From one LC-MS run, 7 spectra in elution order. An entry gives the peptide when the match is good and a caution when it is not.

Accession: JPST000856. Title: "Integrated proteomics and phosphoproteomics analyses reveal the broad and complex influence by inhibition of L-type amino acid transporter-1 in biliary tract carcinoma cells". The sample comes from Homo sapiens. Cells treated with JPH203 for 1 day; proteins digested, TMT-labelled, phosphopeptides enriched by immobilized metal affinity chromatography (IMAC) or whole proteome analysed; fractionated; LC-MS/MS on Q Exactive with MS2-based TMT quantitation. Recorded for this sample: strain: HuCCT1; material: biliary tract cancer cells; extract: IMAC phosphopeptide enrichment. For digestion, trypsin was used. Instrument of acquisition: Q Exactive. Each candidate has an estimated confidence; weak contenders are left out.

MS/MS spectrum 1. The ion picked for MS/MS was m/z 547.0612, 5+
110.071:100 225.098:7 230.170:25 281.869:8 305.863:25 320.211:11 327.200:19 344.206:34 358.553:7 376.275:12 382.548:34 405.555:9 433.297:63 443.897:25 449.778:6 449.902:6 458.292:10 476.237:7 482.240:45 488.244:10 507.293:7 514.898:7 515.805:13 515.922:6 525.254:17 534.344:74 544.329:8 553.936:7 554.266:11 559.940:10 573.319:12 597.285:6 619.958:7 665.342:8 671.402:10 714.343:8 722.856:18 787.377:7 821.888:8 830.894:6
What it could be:
* (tmt)-GRK(tmt)DDDS(ph)DDESQSSHTGK(tmt), probability 99%
Modified residues: a TMT 6/10/11-plex tag on the N-terminus, a TMT 6/10/11-plex tag on K3, phosphorylation on S7 and a TMT 6/10/11-plex tag on K18
Organism: Homo sapiens
Precursor neutral mass: 2730.270 Da
Order taken from the database: G1-D4, S7-D9, E10-S14
Assigned peaks:
y1: 376.275
y2: 433.297
y3: 534.344
y4: 671.402
b4^2+: 458.292
b4^3+: 305.863
b5^2+: 515.805
b5^3+: 344.206
b6^2+: 573.319
b6^3+: 382.548
b9^3+: 514.898
y4-H2O^2+: 327.200
b4-NH3^2+: 449.778
b5-NH3^2+: 507.293
b8-H3PO4^2+: 665.342
b9-H3PO4^2+: 722.856
b10-H3PO4^2+: 787.377
b11-H3PO4^2+: 830.894
internal-SH: 225.098
Imm-H: 110.071
intact tag: 230.170

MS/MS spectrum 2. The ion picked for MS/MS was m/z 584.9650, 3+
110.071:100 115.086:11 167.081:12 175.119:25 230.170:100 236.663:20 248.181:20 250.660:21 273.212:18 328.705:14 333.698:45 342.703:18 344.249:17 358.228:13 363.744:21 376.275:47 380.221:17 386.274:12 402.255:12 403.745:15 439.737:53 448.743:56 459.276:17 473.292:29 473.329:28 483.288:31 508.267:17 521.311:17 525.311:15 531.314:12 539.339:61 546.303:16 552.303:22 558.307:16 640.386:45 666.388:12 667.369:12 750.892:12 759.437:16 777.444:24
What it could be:
* (tmt)-RNPS(ph)PDHTYK(tmt), probability 99%
Modified residues: a TMT 6/10/11-plex tag on the N-terminus, phosphorylation on S4 and a TMT 6/10/11-plex tag on K10
Organism: Homo sapiens
Precursor neutral mass: 1751.873 Da
Order taken from the database: P3-D6
Assigned peaks:
y1: 376.275
y2: 539.339
y3: 640.386
y4: 777.444
b1: 386.274
b2^2+: 250.660
y4-H2O: 759.437
y4-H2O^2+: 380.221
b2-NH3: 483.288
b4-H3PO4: 666.388
b4-H3PO4^2+: 333.698
b6-H3PO4^2+: 439.737
b7-H3PO4^2+: 508.267
precursor-H3PO4^3+: 552.303
Imm-H: 110.071
intact tag: 230.170

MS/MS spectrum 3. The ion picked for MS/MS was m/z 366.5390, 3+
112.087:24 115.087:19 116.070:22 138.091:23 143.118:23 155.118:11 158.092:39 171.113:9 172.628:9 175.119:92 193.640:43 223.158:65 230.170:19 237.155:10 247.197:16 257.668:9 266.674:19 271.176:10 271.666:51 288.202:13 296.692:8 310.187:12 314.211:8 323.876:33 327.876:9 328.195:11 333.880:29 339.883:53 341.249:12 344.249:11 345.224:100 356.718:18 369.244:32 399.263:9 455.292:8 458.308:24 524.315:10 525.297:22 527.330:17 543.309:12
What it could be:
* (tmt)-RSS(ph)IGLR, probability 95%
Modified residues: a TMT 6/10/11-plex tag on the N-terminus and phosphorylation on S3
Organism: Homo sapiens
Precursor neutral mass: 1096.595 Da
Order taken from the database: none
Assigned peaks:
y1: 175.119
y2: 288.202
y3: 345.224
y4: 458.308
b1^2+: 193.640
b2^2+: 237.155
y1-NH3: 158.092
y2-NH3: 271.176
y3-NH3: 328.195
y5-H3PO4: 527.330
b2-H2O: 455.292
b3-H3PO4^2+: 271.666
b5-H3PO4^2+: 356.718
precursor-H3PO4^3+: 333.880
internal-IG-CO: 143.118
internal-IG: 171.113
Imm-R-NH3: 112.087
intact tag: 230.170

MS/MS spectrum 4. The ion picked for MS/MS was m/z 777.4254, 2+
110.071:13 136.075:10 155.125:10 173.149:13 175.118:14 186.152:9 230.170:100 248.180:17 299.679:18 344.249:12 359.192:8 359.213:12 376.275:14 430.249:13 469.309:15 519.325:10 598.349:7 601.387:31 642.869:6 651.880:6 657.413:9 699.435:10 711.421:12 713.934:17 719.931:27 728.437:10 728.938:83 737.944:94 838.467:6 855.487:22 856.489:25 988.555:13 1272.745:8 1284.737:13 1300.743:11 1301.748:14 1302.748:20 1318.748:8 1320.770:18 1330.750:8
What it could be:
* (tmt)-EAIRSS(ph)PGAK(tmt), probability 65%
* (tmt)-EAIRS(ph)SPGAK(tmt), probability 20%
Too few site-determining ions to place the modification firmly.
Organism: Homo sapiens
Precursor neutral mass: 1552.836 Da
Assigned peaks (best match):
y1: 376.275
y4: 601.387
b1: 359.213
b2: 430.249
b4: 699.435
b6-H3PO4: 855.487
precursor-H3PO4^2+: 728.437
intact tag: 230.170

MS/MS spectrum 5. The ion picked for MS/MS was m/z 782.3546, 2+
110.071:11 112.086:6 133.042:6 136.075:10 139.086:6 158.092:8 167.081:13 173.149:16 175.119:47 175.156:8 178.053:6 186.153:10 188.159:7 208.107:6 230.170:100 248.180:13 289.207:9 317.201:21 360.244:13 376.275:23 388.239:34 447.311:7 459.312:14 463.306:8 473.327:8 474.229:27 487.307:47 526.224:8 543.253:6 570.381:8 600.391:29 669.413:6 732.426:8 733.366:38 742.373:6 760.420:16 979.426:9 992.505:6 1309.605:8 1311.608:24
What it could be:
* (tmt)-SAVLC(cam)YS(ph)PSDR, probability 99%
Modified residues: a TMT 6/10/11-plex tag on the N-terminus, carbamidomethylation on C5 and phosphorylation on S7
Organism: Homo sapiens
Precursor neutral mass: 1562.695 Da
Order taken from the database: Y6-S7, P8-D10
Assigned peaks:
y1: 175.119
y4: 474.229
b1: 317.201
b2: 388.239
b3: 487.307
b4: 600.391
b5: 760.420
y1-NH3: 158.092
y5-H3PO4: 543.253
y8-H3PO4: 979.426
b7-H3PO4: 992.505
a1: 289.207
a2: 360.244
a3: 459.312
a5: 732.426
precursor-H3PO4^2+: 733.366
Imm-R-NH3: 112.086
Imm-C(cam): 133.042
Imm-Y: 136.075
intact tag: 230.170

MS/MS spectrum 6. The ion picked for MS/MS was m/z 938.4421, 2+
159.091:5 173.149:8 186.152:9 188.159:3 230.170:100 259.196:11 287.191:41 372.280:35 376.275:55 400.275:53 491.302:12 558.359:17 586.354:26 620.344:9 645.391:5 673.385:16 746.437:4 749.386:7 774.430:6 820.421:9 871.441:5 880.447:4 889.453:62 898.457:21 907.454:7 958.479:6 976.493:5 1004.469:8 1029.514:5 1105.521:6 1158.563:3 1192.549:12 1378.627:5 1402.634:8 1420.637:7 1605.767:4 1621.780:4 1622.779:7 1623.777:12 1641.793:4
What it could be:
* (tmt)-GLWSTDS(ph)AEEDK(tmt), probability 95%
Modified residues: a TMT 6/10/11-plex tag on the N-terminus, phosphorylation on S7 and a TMT 6/10/11-plex tag on K12
Organism: Homo sapiens
Precursor neutral mass: 1874.870 Da
Order taken from the database: none
Assigned peaks:
y1: 376.275
y2: 491.302
y3: 620.344
y4: 749.386
y5: 820.421
b1: 287.191
b2: 400.275
b3: 586.354
b4: 673.385
b5: 774.430
b6: 889.453
y7-H3PO4: 1004.469
y8-H3PO4: 1105.521
y9-H3PO4: 1192.549
y10-H3PO4: 1378.627
b7-H3PO4: 958.479
b8-H3PO4: 1029.514
b9-H3PO4: 1158.563
b11-H3PO4: 1402.634
a1: 259.196
a2: 372.280
a3: 558.359
a4: 645.391
a5: 746.437
Imm-W: 159.091
intact tag: 230.170

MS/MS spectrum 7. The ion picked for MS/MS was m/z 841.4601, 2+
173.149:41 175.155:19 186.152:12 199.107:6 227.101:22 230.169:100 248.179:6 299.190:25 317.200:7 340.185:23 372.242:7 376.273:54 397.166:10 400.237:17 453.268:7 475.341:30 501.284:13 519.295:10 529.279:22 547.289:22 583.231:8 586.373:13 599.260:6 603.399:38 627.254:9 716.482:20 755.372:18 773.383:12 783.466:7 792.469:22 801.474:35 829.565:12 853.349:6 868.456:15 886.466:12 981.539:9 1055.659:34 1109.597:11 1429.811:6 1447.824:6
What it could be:
* (tmt)-S(ph)TEPELIQVK(tmt), probability 75%
* (tmt)-ST(ph)EPELIQVK(tmt), probability 25%
Too few site-determining ions to place the modification firmly.
Organism: Homo sapiens
Precursor neutral mass: 1680.906 Da
Assigned peaks (best match):
y1: 376.273
y2: 475.341
y3: 603.399
y4: 716.482
y5: 829.565
y7: 1055.659
b1: 397.166
b3: 627.254
b5: 853.349
y3-NH3: 586.373
b2-H3PO4: 400.237
b3-H3PO4: 529.279
b5-H3PO4: 755.372
b6-H3PO4: 868.456
b7-H3PO4: 981.539
b8-H3PO4: 1109.597
a3: 599.260
precursor-H3PO4^2+: 792.469
internal-EP-CO: 199.107
internal-EP: 227.101
internal-PEL: 340.185
internal-PELI: 453.268
intact tag: 230.169